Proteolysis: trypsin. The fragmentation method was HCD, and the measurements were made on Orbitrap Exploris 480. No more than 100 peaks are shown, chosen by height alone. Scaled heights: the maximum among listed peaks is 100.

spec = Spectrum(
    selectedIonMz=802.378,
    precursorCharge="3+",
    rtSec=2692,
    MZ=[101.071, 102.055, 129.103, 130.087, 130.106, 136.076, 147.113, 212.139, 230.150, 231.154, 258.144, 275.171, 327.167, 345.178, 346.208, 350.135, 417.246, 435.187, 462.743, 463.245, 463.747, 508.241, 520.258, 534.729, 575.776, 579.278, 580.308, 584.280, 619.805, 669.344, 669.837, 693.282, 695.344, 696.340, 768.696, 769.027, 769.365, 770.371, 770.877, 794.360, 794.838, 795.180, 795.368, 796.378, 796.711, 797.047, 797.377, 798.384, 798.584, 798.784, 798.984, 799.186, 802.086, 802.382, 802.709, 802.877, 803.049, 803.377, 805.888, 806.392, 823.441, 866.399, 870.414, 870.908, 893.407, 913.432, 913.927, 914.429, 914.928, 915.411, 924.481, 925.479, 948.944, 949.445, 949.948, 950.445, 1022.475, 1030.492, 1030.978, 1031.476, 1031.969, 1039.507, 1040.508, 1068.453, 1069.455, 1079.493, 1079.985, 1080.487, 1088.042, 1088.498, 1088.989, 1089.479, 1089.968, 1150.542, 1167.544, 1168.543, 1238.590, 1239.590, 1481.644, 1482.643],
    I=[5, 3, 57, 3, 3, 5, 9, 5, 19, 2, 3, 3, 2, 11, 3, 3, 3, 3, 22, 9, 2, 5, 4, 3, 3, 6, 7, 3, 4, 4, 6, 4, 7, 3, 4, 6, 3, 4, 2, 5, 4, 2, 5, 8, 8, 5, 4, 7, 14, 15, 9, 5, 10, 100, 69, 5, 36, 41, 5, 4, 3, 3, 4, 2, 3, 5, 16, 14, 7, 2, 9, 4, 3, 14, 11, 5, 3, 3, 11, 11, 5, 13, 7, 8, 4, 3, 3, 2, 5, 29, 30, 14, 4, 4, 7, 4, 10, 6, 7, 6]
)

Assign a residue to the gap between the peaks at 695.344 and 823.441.
The distance between the peaks is 128.097, which fits the residue mass of lysine (K), 128.095.

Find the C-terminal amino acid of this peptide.
Residue: lysine (K).

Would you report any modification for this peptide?
Yes, this peptide has deamidation on N14.

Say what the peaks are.
y1+ +K = 147.11; y2+ +Q = 275.17; y3+ +A = 346.21; y4+ +A = 417.25; y5+ +Y = 580.31; y6+ +D = 695.34; y7+ +K = 823.44; y8+ +T = 924.48; y8++ = 462.74; y9+ +N[Deamidated] = 1039.51; y9++ = 520.26; y10++ +Q = 584.28; y11+ +A = 1238.59; y11++ = 619.81; y12++ +V = 669.34; y14++ +SD = 770.37; y15++ +A = 805.89; y16++ +E = 870.41; y17++ +S = 913.93; y18++ +A = 949.45; y19++ +Y = 1030.98; y20++ +D = 1088.50; y21+++ +K = 768.70; b2+ +TK = 230.15; b3+ +D = 345.18; b4+ +Y = 508.24; b5+ +A = 579.28; b8+ +SEA = 866.40; b10+ +SD = 1068.45; b10++ = 534.73; b14+ = 1481.64; y1-H2O+ = 129.10; y1-NH3+ = 130.09; y2-NH3+ = 258.14; y9-NH3+ = 1022.48; y10-NH3+ = 1150.54; y10-NH3++ = 575.78; y20-H2O++ = 1079.49; b2-H2O+ = 212.14; b3-H2O+ = 327.17; parent-H2O+++ = 796.38; parent+++ = 802.38; internal DYA = 350.14; imm. Q = 101.07; imm. E = 102.06; imm. Y = 136.08; y1-H2O+ isotope = 130.11; b2+ isotope = 231.15; y8++ isotope = 463.25; y8++ 2nd isotope = 463.75; y21+++ isotope = 769.03; y21+++ 2nd isotope = 769.37; y14++ isotope = 770.88; parent-H2O+++ isotope = 796.71; parent-H2O+++ 2nd isotope = 797.05; parent-H2O+++ 3rd isotope = 797.38; parent+++ isotope = 802.71; parent+++ 2nd isotope = 803.05; parent+++ 3rd isotope = 803.38; y15++ isotope = 806.39; y16++ isotope = 870.91; y17++ isotope = 914.43; y17++ 2nd isotope = 914.93; y8+ isotope = 925.48; y18++ isotope = 949.95; y18++ 2nd isotope = 950.45; y19++ isotope = 1031.48; y19++ 2nd isotope = 1031.97; y9+ isotope = 1040.51; b10+ isotope = 1069.46; y20-H2O++ isotope = 1079.99; y20-H2O++ 2nd isotope = 1080.49; y11+ isotope = 1239.59; b14+ isotope = 1482.64

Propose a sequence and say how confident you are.
TKDYASEASDVAQN[Deamidated]TKDYAAQK
Match confidence: 99%
Other possibilities: nothing close